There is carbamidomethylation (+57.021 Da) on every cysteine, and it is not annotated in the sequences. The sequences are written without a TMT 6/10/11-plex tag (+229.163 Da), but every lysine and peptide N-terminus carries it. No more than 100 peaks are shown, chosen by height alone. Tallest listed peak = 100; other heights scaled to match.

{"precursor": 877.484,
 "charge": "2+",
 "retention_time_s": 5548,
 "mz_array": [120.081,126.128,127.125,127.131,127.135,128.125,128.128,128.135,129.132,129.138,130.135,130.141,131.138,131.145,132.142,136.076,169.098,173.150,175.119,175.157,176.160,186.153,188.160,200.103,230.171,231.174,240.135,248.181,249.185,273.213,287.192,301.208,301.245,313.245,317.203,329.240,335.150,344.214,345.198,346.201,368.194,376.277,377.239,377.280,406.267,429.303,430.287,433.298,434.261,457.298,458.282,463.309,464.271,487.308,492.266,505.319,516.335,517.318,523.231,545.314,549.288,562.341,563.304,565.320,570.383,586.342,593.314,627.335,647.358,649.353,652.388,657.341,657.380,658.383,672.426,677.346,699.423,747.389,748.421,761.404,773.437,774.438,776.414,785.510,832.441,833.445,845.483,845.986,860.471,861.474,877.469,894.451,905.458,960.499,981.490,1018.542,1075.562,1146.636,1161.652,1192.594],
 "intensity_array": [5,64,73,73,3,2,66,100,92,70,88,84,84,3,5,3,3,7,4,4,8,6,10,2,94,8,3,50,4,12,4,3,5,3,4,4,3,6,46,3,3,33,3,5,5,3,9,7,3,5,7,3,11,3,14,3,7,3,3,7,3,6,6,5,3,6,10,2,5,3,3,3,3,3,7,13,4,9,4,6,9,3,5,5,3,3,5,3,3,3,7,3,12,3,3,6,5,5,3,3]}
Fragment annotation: 120.081 [imm. F]; 126.128 [reporter]; 127.125 [reporter]; 127.131 [reporter]; 127.135 [reporter]; 128.125 [reporter]; 128.128 [reporter]; 128.135 [reporter]; 129.132 [reporter]; 129.138 [reporter]; 130.135 [reporter]; 130.141 [reporter]; 131.138 [reporter]; 131.145 [reporter]; 132.142 [reporter+i]; 230.171 [cleaved tag]; 231.174 [cleaved tag+i]; 287.192 [b1]; 376.277 [y1]; 377.280 [y1+i]; 406.267 [a2]; 433.298 [y2]; 434.261 [b2]; 516.335 [y3-CH4SO]; 563.304 [b3]; 649.353 [a4]; 672.426 [y5-CH4SO]; 677.346 [b4]; 748.421 [a5]; 776.414 [b5]; 785.510 [y6-CH4SO]; 845.483 [precursor-CH4SO(2+)]; 845.986 [precursor-CH4SO(2+)+i]; 877.469 [a6]; 905.458 [b6]; 1018.542 [b7]; 1075.562 [b8]
Top candidate: GFENVELGVM[Oxidation]GK 99%
Formula: C72[13C]8H130N16[15N]2O23S
Calculated mass: 1752.9486 Da
Matched intensity: 74%
Bonds covered: 10 of 11
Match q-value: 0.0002
Measured neutral mass: 1752.953 Da
Order taken from the database: V9-M10

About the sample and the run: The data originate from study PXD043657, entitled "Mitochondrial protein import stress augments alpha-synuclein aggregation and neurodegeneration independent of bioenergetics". Sample: Mus musculus. Experimental condition: material: spinal cord, Triton X-100 insoluble fraction; extract: 0.5% Triton X-100 insoluble fraction. Proteins were subjected to digestion with trypsin. MS instrument: Orbitrap Fusion Lumos.